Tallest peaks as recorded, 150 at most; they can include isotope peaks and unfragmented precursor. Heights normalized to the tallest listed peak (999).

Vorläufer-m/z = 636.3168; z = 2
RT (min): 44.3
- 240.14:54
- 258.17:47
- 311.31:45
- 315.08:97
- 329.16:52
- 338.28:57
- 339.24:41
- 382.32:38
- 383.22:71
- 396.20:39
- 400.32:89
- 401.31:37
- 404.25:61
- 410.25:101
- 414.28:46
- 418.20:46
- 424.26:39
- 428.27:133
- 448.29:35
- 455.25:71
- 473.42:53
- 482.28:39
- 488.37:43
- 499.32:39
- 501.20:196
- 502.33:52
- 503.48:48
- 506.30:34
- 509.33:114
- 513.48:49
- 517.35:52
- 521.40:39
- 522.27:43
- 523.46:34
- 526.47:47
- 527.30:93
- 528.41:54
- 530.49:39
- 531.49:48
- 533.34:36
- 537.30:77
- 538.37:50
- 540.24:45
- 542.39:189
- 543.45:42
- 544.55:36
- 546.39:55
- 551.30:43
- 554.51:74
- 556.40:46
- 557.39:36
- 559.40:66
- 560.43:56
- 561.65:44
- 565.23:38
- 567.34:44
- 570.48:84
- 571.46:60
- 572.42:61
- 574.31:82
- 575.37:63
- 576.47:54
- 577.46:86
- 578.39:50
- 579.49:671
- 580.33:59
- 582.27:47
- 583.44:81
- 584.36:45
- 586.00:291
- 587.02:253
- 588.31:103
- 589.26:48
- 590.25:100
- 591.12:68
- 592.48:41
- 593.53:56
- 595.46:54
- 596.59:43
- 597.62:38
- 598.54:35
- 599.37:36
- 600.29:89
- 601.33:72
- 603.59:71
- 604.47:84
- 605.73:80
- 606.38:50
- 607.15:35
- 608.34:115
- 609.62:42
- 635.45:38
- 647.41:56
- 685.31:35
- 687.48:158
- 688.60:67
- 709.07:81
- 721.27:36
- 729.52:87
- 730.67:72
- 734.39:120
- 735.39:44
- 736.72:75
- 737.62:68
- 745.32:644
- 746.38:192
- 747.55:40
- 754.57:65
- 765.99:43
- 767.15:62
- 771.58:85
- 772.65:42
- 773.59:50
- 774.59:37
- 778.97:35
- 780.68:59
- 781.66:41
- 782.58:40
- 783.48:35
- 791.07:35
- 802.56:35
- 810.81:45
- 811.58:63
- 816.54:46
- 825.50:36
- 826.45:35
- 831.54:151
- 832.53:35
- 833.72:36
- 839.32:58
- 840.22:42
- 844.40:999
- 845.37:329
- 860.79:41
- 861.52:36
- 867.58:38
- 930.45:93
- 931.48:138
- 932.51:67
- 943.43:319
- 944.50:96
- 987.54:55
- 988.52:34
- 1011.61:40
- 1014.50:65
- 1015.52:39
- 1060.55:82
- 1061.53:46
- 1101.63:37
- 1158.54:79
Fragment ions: y2 +YR = 338.28 | y3 +Y = 501.20 | y5 +ED = 745.32 | y6 +V = 844.40 | y7 +V = 943.43 | y8 +A = 1014.50 | y10 +GS = 1158.54 | y10 2+ = 579.49 | b3 +IGS = 258.17 | b4 +A = 329.16 | b5 +V = 428.27 | b6 +V = 527.30 | y9-H2O 2+ = 542.39 | b3-H2O = 240.14 | b5-H2O = 410.25 | b6-H2O = 509.33 | y3 M+1 = 502.33 | y5 M+1 = 746.38 | y6 M+1 = 845.37 | y7 M+1 = 944.50 | y8 M+1 = 1015.52
Candidate sequences:
- IGSAVVEDYYR - 0.99
Modifications: none; Intensity explained: 37%; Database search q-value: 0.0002

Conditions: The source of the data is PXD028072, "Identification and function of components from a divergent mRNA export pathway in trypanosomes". Source species: Trypanosoma cruzi Dm28c. Proteins were cut into peptides with trypsin. Instrument | LTQ Orbitrap XL ETD. The fragment scans are low resolution (about ±0.5 m/z).